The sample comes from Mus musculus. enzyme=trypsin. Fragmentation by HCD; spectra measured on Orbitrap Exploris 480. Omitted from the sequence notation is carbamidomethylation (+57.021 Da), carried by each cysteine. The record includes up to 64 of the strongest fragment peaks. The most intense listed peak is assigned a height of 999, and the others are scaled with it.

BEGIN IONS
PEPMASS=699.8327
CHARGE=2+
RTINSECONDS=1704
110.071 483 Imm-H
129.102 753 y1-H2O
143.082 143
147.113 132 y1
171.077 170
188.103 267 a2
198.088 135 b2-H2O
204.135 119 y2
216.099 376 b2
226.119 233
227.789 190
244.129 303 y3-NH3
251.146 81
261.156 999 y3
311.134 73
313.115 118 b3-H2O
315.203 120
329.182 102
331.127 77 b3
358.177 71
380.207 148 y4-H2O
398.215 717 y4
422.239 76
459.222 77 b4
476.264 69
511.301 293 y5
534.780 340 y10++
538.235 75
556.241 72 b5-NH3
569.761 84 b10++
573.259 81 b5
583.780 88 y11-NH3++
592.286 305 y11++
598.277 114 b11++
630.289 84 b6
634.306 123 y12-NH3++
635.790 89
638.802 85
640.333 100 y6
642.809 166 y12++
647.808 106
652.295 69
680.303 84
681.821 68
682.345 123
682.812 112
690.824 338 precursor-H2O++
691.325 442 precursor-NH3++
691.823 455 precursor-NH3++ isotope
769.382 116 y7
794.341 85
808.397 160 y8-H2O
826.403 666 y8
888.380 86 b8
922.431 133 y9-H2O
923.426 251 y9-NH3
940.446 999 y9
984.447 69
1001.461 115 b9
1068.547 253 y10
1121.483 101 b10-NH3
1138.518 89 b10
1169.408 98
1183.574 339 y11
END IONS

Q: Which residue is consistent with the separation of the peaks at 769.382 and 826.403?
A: The spacing of 57.021 matches glycine (G), whose residue mass is 57.021.

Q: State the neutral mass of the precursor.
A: Evaluating 2 × (m/z − 1.00728) gives 1397.651 Da.

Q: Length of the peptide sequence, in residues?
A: Length: 13 residues.

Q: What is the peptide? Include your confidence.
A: {"NTDKNGEELHGGK": "99%"}

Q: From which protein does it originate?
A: Vacuolar protein sorting-associated protein 35 (Vps35, Q9EQH3), residues 682 to 694.

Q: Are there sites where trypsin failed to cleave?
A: The chain stayed uncut after K4, which makes 1.